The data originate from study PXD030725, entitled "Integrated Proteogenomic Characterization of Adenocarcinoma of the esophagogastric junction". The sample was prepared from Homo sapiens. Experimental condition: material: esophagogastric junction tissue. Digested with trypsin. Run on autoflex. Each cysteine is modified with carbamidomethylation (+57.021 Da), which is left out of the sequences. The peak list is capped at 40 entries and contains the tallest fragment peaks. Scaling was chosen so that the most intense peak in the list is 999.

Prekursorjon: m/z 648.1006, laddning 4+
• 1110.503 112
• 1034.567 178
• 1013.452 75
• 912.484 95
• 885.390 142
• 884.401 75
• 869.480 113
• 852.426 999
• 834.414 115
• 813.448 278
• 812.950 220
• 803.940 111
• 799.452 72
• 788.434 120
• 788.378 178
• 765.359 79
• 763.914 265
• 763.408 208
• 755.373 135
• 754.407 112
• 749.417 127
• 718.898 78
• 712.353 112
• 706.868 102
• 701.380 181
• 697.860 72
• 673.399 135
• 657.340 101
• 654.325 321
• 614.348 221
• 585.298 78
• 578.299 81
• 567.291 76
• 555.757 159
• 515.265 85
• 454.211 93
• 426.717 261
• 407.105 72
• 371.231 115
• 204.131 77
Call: STKPSLSPSKPQSSLVIPTSLFCK
Certainty: probable
Modifications: only the fixed ones | Molecular formula: C115H193N29O36S | Explained intensity: 62% | Cleavages seen: 10 of 23 | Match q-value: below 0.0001
Identified fragments:
y7^2+: 426.717
y3: 454.211
y4: 567.291
b6: 614.348
y5: 654.325
b14-H2O^2+: 697.860
b7: 701.380
b14^2+: 706.868
b15-H2O^2+: 754.407
y6: 755.373
b15^2+: 763.408
b15^2+ M+1: 763.914
b16-H2O^2+: 803.940
b16^2+: 812.950
b16^2+ M+1: 813.448
y7-H2O: 834.414
y7: 852.426
b17^2+: 869.480